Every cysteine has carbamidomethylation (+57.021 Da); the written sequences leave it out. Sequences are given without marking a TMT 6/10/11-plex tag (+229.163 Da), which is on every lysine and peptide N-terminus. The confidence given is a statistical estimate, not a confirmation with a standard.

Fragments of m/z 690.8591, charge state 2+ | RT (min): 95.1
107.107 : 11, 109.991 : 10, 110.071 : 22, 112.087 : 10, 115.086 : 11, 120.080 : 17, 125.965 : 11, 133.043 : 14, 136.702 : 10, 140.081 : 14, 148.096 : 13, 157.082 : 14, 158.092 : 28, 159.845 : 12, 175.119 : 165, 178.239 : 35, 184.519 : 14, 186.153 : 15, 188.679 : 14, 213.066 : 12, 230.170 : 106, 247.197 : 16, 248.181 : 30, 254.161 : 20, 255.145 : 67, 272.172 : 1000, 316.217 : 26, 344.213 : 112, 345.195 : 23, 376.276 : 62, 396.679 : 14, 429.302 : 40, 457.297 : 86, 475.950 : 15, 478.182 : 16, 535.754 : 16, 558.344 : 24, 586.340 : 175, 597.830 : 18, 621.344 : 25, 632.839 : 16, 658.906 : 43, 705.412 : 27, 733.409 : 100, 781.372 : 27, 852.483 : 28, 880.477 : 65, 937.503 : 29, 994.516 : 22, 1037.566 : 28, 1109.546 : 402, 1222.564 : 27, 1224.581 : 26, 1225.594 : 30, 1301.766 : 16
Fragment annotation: [(175.119, "y1 +R"), (272.172, "y2 +P"), (344.213, "b1 +N"), (457.297, "b2 +I"), (586.340, "b3 +E"), (733.409, "b4 +F"), (880.477, "b5 +F"), (937.503, "b6 +G"), (994.516, "b7 +G"), (1109.546, "b8 +D"), (158.092, "y1-NH3"), (254.161, "y2-H2O"), (255.145, "y2-NH3"), (316.217, "a1"), (429.302, "a2"), (558.344, "a3"), (705.412, "a4"), (852.483, "a5"), (112.087, "imm(R-NH3)"), (120.080, "imm(F)"), (230.170, "intact tag")]
Shortlist: {"NIEFFGGDPR": 0.99}
Modified residues: only the fixed ones; Calculated monoisotopic mass: 1379.7037 Da; Share of listed intensity explained: 79%; Precursor neutral mass: 1379.704 Da; Peptide ends: one end was not made by the enzyme; Order not shown by the fragments: none

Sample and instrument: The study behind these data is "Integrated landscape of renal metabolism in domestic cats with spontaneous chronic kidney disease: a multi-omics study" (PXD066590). Sample from Felis catus. The sample: material: kidney medulla. Protease: trypsin. These spectra were measured on Orbitrap Fusion Lumos.